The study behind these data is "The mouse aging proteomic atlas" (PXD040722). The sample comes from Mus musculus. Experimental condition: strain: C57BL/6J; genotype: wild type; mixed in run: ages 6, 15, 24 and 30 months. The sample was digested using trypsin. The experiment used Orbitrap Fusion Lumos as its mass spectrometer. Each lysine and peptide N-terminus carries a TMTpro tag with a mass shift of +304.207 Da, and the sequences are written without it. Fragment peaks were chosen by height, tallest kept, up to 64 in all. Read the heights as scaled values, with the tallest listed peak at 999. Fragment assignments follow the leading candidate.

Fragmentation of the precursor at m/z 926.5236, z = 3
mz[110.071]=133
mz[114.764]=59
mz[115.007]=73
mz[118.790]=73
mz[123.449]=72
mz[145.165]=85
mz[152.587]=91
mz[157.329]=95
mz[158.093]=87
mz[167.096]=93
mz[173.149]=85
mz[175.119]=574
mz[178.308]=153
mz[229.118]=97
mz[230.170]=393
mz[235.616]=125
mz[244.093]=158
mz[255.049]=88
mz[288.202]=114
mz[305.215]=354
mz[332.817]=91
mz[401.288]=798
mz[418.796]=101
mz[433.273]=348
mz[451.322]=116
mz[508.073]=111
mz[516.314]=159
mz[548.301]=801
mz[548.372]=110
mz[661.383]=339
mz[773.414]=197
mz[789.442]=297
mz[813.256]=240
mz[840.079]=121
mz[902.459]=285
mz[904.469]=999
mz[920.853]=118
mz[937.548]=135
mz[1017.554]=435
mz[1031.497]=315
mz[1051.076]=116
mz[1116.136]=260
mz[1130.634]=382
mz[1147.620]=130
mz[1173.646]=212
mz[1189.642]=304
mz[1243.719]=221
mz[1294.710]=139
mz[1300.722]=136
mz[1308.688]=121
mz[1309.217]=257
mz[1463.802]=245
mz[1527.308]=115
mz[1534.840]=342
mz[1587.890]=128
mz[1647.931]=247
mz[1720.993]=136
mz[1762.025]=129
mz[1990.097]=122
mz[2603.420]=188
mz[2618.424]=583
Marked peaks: b5 904.469, b2 548.301, y3 401.288, y1 175.119, b6 1017.554, b7 1130.634, intact tag 305.215, b1 433.273, y10 1534.840, b3 661.383, y8 1031.497, b4 789.442, y7 902.459, y11 1647.931, y9 1463.802, b8 1243.719, y6 773.414, b17 2603.420, y4 516.314, internal QD 244.093, y13^2 937.548, prec-NH3^3 920.853, y2 288.202, internal DL 229.118, y1-NH3 158.093
Suggested sequence: QDLQDLLIAKEEQEDLLR, probability 0.99
Modified residues: only the fixed ones | Chemical formula: C109[13C]14H207N27[15N]4O40 | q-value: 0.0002 | Source protein: Cingulin-like protein 1 (Cgnl1, Q6AW69) | Species: Mus musculus | Observed mass: 2776.549 Da